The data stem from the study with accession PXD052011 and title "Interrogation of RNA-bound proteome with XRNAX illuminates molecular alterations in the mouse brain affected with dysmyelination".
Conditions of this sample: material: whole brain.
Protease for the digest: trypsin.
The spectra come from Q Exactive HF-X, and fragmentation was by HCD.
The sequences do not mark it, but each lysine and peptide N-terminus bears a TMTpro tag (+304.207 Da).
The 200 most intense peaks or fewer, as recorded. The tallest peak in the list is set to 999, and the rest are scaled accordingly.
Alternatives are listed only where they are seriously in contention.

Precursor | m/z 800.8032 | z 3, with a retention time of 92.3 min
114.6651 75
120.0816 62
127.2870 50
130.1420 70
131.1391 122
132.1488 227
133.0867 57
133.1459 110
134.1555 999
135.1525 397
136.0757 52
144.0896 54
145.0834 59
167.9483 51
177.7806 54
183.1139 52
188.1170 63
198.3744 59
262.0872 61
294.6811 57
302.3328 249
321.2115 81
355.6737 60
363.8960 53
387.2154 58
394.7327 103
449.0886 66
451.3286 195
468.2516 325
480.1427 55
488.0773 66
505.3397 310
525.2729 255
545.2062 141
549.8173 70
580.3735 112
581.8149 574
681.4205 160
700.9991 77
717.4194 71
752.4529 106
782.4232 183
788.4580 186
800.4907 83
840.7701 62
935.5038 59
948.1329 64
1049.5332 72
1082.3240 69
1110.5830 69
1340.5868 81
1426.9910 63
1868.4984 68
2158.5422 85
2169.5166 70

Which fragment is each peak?
134.1555 is reporter; 135.1525 is reporter; 505.3397 is b_2; 132.1488 is reporter; 451.3286 is y_1; 788.4580 is b_5; 681.4205 is y_3; 545.2062 is int. PDAM(+15.99)N; 131.1391 is reporter; 580.3735 is y_2; 133.1459 is reporter; 752.4529 is y_4; 1049.5332 is b_7; 717.4194 is b_4; 130.1420 is reporter; 120.0816 is immonium F; 935.5038 is b_6

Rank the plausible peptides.
SIPDAM(+15.99)NLILFLATEK [0.99]